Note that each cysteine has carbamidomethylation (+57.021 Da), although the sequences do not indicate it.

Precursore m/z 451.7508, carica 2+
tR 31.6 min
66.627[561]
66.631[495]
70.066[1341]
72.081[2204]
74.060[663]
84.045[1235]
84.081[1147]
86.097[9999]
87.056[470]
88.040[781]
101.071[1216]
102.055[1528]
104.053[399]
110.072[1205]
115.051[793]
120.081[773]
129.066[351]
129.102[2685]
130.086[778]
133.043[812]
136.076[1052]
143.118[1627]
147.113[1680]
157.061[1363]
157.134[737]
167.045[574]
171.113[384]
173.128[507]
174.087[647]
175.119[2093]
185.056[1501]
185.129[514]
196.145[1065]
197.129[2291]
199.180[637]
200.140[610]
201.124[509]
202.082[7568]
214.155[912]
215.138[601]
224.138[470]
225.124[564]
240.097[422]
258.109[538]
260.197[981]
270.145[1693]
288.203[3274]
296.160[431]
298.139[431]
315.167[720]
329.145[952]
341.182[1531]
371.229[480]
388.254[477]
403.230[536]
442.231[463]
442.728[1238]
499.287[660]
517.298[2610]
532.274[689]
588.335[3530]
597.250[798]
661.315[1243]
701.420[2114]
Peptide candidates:
1. KLEELDR - 70%
Observed mass: 901.487 Da
Assigned peaks: 84.045 immonium E-H2O, 84.081 immonium K-NH3, 86.097 immonium L/I, 88.040 immonium D, 102.055 immonium E, 175.119 y1, 371.229 b3, 403.230 y3, 532.274 y4, 661.315 y5

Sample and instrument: Derived from Giardia lamblia ATCC 50803. The sample: material: trophozoite cells; medium: TYI-S-33; strain: WB-C6; genotype: parental, metronidazole sensitive. Digestion: trypsin. The fragmentation method was HCD, and the measurements were made on Q Exactive Plus.